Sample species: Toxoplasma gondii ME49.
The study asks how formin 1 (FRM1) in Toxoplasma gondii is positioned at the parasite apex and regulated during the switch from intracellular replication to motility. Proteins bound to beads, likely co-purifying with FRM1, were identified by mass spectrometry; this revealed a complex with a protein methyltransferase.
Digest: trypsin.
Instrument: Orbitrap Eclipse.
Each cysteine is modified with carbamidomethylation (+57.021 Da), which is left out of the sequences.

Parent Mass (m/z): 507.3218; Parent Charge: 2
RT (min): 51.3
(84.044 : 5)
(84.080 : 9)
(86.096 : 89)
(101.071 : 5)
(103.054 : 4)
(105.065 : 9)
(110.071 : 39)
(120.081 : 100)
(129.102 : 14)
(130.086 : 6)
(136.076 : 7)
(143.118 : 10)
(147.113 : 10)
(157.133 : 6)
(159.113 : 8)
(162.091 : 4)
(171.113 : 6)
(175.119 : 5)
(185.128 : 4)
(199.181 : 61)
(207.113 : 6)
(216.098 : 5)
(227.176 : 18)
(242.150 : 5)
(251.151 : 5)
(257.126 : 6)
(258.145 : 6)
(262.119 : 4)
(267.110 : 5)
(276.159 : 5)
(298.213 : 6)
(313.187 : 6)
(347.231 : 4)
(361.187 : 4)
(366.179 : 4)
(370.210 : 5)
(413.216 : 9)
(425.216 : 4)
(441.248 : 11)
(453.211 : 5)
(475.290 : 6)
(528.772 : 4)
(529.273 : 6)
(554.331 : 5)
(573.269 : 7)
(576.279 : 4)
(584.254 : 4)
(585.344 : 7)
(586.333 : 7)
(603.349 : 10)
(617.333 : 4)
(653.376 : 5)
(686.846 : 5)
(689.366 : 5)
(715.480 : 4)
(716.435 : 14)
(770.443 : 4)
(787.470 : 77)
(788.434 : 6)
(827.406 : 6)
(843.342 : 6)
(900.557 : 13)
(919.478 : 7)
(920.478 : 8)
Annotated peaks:
mz,ion
147.113,y1 +K
347.231,y3 +LS
475.290,y4 +Q
603.349,y5 +Q
716.435,y6 +I
787.470,y7 +A
900.557,y8 +I
227.176,b2 +II
298.213,b3 +A
129.102,y1-H2O
130.086,y1-NH3
585.344,y5-H2O
770.443,y7-NH3
199.181,a2
157.133,int IA-CO
185.128,int IA
242.150,int IQ
257.126,int QQ
313.187,int AIQ
370.210,int IQQ
441.248,int AIQQ
84.044,imm. Q-NH3
84.080,imm. K-NH3
86.096,imm. L/I
101.071,imm. Q
Possible sequences:
* IIAIQQLSK (99%)
PTMs: none
Theoretical neutral mass: 1012.6281 Da
Error: +1.0 ppm
From protein: Microneme protein, putative (TGME49_208730, S8GKM2)
Position in protein: 750-758
Species: Toxoplasma gondii
Measured neutral mass: 1012.629 Da
Order taken from the database: L7-S8
Probable second peptide in the scan: FSDLHMVLYHEK, 3+, precursor 506.92. Ions: y2 276.159, y3 413.216, y4 576.279, y5 689.366, y6 788.434, y7 919.478